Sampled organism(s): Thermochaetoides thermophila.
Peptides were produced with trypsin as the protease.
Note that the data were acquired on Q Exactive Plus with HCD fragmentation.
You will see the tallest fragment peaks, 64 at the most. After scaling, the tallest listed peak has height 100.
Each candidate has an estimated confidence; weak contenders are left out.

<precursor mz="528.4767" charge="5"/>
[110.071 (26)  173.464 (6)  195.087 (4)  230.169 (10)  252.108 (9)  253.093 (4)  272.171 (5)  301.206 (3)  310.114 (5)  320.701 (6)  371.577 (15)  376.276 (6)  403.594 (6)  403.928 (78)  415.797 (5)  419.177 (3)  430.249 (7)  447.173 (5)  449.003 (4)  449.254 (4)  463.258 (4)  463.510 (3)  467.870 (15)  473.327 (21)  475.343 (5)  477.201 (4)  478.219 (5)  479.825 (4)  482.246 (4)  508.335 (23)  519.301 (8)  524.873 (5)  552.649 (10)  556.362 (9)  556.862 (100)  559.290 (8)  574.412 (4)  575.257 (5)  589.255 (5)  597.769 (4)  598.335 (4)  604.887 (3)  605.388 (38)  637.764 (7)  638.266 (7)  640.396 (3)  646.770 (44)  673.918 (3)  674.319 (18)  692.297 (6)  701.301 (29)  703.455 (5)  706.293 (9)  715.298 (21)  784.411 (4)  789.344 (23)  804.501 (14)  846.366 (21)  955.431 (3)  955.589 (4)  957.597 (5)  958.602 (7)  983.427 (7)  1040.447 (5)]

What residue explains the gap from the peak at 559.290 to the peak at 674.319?
Taking the difference yields 115.029, in agreement with aspartate (D), residue mass 115.027.

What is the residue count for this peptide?
18 residues long.

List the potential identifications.
1. [TMT6plex]-AEEDDGHGHDHPPGQK[TMT6plex]PK[TMT6plex] (prob. 99%)

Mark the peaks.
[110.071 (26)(immonium H)  173.464 (6)(unassigned)  195.087 (4)(internal GH)  230.169 (10)(tag ion)  252.108 (9)(internal GHG)  253.093 (4)(internal HD)  272.171 (5)(unassigned)  301.206 (3)(b1)  310.114 (5)(internal DGH)  320.701 (6)(unassigned)  371.577 (15)(y6^3)  376.276 (6)(y1)  403.594 (6)(unassigned)  403.928 (78)(y7^3)  415.797 (5)(y3^2)  419.177 (3)(unassigned)  430.249 (7)(b2)  447.173 (5)(internal HGHD)  449.003 (4)(unassigned)  449.254 (4)(unassigned)  463.258 (4)(unassigned)  463.510 (3)(unassigned)  467.870 (15)(unassigned)  473.327 (21)(y2)  475.343 (5)(unassigned)  477.201 (4)(b11^3)  478.219 (5)(unassigned)  479.825 (4)(y4^2)  482.246 (4)(unassigned)  508.335 (23)(y5^2)  519.301 (8)(unassigned)  524.873 (5)(precursor-H2O^5)  552.649 (10)(y11^3)  556.362 (9)(unassigned)  556.862 (100)(y6^2)  559.290 (8)(b3)  574.412 (4)(unassigned)  575.257 (5)(unassigned)  589.255 (5)(b9^2)  597.769 (4)(unassigned)  598.335 (4)(y12^3)  604.887 (3)(unassigned)  605.388 (38)(y7^2)  637.764 (7)(b10-H2O^2)  638.266 (7)(b10-H2O^2 isotope)  640.396 (3)(internal PGQK[TMT6plex])  646.770 (44)(b10^2)  673.918 (3)(y8^2)  674.319 (18)(b4)  692.297 (6)(unassigned)  701.301 (29)(unassigned)  703.455 (5)(unassigned)  706.293 (9)(b11-H2O^2)  715.298 (21)(b11^2)  784.411 (4)(unassigned)  789.344 (23)(b5)  804.501 (14)(unassigned)  846.366 (21)(b6)  955.431 (3)(a7)  955.589 (4)(unassigned)  957.597 (5)(unassigned)  958.602 (7)(unassigned)  983.427 (7)(b7)  1040.447 (5)(b8)]

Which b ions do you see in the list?
b1, b2, b3, b4, b5, b6, b7, b8, b9, b10 and b11.

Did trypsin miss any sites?
No missed cleavages.

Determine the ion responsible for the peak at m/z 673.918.
The m/z 673.918 peak is y8^2, meaning the last 8 residues (HPPGQKPK), charge 2+.